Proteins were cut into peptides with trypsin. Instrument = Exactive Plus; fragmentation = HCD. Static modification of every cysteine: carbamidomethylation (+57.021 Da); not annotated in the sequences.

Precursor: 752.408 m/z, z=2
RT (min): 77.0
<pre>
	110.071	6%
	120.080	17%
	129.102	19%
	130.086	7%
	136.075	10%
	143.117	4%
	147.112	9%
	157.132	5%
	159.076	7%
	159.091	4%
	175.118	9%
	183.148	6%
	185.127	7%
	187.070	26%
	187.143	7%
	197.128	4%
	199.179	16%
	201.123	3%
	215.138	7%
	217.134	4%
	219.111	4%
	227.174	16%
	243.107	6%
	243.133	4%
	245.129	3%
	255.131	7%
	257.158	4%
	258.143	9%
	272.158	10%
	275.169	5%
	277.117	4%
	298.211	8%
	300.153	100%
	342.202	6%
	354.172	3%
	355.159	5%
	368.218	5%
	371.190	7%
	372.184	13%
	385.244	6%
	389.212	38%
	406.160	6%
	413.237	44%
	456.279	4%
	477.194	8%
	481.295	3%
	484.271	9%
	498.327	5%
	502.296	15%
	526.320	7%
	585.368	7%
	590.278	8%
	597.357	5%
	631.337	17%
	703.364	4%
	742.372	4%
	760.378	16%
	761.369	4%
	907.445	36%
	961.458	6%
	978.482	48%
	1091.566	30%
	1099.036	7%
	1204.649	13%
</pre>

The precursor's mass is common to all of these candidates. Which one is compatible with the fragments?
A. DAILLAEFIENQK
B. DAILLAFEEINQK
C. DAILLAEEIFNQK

Answer: B

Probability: 99%
Marked peaks:
- b3, 300.153
- y8, 978.482
- b4, 413.237
- y3, 389.212
- y7, 907.445
- y9, 1091.566
- b2, 187.070
- y1-H2O, 129.102
- y5, 631.337
- imm F, 120.080
- internal IL, 227.174
- y6, 760.378
- internal IL-CO, 199.179
- y4, 502.296
- y10, 1204.649
- y3-NH3, 372.184
- a3, 272.158
- y1, 147.112
- y2-NH3, 258.143
- internal AFEE, 477.194
- internal AIL, 298.211
- b5, 526.320
- a2, 159.076
- y1-NH3, 130.086
- internal AI, 185.127
- internal EI-CO, 215.138
- a4, 385.244
- internal FEE, 406.160
- internal NQ, 243.107
- y8-NH3, 961.458
- y2, 275.169
- b6, 597.357
- a5, 498.327
- internal AI-CO, 157.132
- internal FE, 277.117
- y6-H2O, 742.372
- y2-H2O, 257.158
- internal AF, 219.111
- internal EI, 243.133